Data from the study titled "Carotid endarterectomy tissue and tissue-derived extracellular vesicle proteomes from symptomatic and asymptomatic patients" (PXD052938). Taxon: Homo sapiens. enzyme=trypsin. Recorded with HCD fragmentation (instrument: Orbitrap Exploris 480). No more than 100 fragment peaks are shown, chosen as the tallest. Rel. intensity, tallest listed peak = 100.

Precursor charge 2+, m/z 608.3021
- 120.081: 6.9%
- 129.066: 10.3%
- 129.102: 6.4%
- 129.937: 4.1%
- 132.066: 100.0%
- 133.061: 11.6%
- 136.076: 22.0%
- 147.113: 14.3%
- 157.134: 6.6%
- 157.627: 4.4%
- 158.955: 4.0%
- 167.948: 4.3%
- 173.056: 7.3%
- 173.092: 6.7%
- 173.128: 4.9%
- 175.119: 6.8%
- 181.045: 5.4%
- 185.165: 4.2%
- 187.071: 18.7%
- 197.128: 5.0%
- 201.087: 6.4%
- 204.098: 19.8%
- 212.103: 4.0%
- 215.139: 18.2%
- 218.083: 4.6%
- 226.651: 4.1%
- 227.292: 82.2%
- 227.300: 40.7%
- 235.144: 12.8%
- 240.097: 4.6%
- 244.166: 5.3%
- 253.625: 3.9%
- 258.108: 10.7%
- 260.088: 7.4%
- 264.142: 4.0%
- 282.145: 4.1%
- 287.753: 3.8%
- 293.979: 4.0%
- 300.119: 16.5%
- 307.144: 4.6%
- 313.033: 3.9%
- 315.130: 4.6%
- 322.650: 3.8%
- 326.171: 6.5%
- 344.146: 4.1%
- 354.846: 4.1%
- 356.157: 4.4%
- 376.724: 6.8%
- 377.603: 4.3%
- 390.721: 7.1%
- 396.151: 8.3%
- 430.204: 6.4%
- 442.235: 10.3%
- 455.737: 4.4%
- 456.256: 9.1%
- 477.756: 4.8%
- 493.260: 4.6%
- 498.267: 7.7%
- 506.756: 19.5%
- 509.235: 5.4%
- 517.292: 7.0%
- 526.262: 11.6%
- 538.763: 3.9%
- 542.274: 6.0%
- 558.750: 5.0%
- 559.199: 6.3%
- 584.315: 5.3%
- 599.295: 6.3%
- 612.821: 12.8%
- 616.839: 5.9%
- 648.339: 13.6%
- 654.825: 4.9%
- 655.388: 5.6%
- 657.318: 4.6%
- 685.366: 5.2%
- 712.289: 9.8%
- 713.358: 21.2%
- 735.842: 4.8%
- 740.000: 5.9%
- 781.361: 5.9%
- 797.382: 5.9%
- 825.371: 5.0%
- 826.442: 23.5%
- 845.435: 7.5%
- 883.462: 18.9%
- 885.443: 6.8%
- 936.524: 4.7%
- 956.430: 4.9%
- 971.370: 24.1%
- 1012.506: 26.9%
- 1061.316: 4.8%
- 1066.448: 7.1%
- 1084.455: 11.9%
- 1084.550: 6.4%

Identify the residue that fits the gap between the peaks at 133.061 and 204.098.
A residue mass of 71.037, that of alanine (A), matches the observed gap of 71.037.

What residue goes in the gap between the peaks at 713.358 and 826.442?
The gap amounts to 113.084; the matching residue is leucine or isoleucine (L/I) at residue mass 113.084.

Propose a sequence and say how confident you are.
ALRDGAELGEAGG
Certainty: 99%

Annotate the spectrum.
{"y2": 133.061, "a2": 157.134, "y3": 204.098, "y4-H2O": 315.130, "b9^2": 442.235, "b4": 456.256, "b10^2": 506.756, "b11^2": 542.274, "b6": 584.315, "p-H2O^2": 599.295, "a7": 685.366, "b7": 713.358, "b8": 826.442, "b9": 883.462, "b10": 1012.506}

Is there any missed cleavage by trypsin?
No cut occurred after R3, so the count is 1.

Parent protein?
Mas-related G-protein coupled receptor member F (MRGPRF, Q96AM1), residues 313 to 325.

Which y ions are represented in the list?
y2 and y3.

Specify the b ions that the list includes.
b4, b6, b7, b8, b9, b10 and b11.